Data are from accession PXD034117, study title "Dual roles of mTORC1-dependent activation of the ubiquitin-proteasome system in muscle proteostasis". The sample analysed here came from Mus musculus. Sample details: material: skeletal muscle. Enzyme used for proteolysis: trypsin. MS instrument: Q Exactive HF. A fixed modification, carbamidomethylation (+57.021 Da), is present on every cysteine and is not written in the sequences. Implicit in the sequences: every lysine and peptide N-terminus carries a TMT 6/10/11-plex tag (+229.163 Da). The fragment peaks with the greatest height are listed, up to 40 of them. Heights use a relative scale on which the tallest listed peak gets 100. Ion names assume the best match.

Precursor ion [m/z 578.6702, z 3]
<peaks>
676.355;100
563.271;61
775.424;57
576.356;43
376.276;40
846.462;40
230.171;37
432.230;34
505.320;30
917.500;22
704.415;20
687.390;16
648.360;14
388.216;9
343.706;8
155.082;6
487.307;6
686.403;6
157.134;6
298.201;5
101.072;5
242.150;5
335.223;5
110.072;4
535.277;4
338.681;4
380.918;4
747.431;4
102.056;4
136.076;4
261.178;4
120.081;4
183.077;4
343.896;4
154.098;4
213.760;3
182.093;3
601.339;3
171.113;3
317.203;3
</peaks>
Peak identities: 101.072 is imm(Q), 102.056 is imm(E), 171.113 is VA internal, 230.171 is tag ion, 242.150 is IQ internal, 317.203 is b1, 343.706 is y4-H2O++, 376.276 is y1, 432.230 is b2, 487.307 is y2-H2O, 505.320 is y2, 535.277 is a3, 563.271 is b3, 576.356 is y3, 648.360 is a4, 676.355 is b4, 686.403 is y4-H2O, 687.390 is y4-NH3, 704.415 is y4, 747.431 is a5, 775.424 is b5, 846.462 is b6, 917.500 is b7
Peptide call: SDMIVAAIQAEK
Probability correct: 0.99
Alternatives: none close
Theoretical neutral mass: 1732.9799 Da
Precursor mass error: +5.1 ppm
Intensity explained: 88%
Cleavage: one end was not made by the enzyme